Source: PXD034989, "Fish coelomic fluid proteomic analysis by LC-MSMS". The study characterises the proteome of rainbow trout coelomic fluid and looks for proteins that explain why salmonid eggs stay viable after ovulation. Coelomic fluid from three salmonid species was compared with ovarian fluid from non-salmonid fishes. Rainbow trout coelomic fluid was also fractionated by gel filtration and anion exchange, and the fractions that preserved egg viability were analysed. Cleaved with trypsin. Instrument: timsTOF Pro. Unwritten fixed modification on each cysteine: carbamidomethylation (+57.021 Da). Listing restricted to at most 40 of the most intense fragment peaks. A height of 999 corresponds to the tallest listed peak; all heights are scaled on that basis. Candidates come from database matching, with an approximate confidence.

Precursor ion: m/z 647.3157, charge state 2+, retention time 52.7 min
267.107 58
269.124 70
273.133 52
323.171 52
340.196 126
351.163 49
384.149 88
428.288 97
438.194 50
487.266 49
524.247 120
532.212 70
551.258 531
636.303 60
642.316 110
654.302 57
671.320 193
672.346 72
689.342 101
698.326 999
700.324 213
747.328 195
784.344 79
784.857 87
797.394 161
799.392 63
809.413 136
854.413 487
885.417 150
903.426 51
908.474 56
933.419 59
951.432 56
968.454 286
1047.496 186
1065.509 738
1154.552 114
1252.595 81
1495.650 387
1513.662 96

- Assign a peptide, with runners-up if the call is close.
  1. IDPNGVFGTSMR	confident

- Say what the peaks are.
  {"internal-PNG": 269.12, "internal-DPNG": 384.15, "y_5": 551.26, "y_6": 698.33, "y_7": 797.39, "y_8": 854.41, "y_9-NH3": 951.43, "y_9": 968.45, "y_10-H2O": 1047.50, "y_10": 1065.51}

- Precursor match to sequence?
  The calculated m/z equals 647.3164; accordingly, the error equals -1.1 ppm.